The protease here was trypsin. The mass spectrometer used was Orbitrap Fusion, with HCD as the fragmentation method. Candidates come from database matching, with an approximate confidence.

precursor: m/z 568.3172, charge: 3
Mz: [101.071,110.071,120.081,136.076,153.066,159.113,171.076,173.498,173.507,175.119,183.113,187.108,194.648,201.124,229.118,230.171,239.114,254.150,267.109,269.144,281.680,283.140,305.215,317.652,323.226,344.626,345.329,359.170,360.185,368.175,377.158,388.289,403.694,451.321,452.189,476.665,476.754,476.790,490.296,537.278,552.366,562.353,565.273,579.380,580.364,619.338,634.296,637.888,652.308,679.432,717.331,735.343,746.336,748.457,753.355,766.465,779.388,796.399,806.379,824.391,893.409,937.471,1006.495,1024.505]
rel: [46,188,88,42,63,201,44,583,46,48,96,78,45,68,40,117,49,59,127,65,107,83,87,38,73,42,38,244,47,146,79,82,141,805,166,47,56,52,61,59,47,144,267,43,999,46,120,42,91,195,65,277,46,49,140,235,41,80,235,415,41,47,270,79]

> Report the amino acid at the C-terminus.
K, lysine.

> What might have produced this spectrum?
HEQGLSTALSVEK[TMTpro]
Probability correct: 99%
Not ruled out: none

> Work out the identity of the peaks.
y1 = 451.321, y2 = 580.364, y3 = 679.432, y4 = 766.465, b2 = 267.109, b4 = 452.189, b5 = 565.273, b5²⁺ = 283.140, b6 = 652.308, b7 = 753.355, b8 = 824.391, b9 = 937.471, b10 = 1024.505, y2-H2O = 562.353, y2-H2O²⁺ = 281.680, y4-H2O = 748.457, b3-H2O = 377.158, b6-H2O = 634.296, b6-H2O²⁺ = 317.652, b7-H2O = 735.343, b7-H2O²⁺ = 368.175, b8-H2O = 806.379, b8-H2O²⁺ = 403.694, b10-H2O = 1006.495, a2 = 239.114, a5 = 537.278, a8 = 796.399, int. SV-CO = 159.113, int. LS-H2O = 183.113, int. SV = 187.108, int. LS = 201.124, int. VE = 229.118, imm(Q) = 101.071, imm(H) = 110.071, whole tag = 305.215

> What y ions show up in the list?
y1, y2, y3 and y4.